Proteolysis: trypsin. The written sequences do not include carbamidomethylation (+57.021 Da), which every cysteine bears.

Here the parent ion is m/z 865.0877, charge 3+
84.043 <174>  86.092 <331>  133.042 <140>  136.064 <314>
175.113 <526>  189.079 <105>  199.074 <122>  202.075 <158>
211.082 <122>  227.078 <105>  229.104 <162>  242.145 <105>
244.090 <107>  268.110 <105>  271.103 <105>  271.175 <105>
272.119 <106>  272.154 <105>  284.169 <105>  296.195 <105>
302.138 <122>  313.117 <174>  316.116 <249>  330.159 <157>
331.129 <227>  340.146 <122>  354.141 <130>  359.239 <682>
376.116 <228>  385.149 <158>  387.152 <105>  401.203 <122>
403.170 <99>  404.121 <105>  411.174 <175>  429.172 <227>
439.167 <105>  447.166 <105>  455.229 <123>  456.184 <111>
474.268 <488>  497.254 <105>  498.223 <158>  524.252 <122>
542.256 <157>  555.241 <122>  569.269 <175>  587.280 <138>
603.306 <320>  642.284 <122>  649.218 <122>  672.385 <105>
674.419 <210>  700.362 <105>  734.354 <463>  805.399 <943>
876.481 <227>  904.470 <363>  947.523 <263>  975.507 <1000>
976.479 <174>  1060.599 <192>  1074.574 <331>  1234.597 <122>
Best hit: ASGGNSILSELSNECVAVAMEDALR - very high, 99%
PTMs: only the fixed ones | Formula: C105H177N31O41S2 | Bond coverage: 13 of 24 | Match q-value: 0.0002 | Precursor neutral mass: 2592.241 Da | Order taken from the database: A1-N5, S6-I7, S9-E14, A23-L24
Ions assigned: 84.043 = immonium E-18, 133.042 = immonium C(cam), 175.113 = y1, 244.090 = int NE, 271.175 = y2-17, 313.117 = int SNE-18, 316.116 = int EDA, 331.129 = int SNE, 359.239 = y3, 376.116 = int MED, 387.152 = b5, 404.121 = int NEC, 456.184 = b6-18, 474.268 = y4, 569.269 = b7-18, 587.280 = b7, 603.306 = y5, 700.362 = b8, 734.354 = y6, 805.399 = y7, 904.470 = y8, 975.507 = y9, 1074.574 = y10, 1234.597 = y11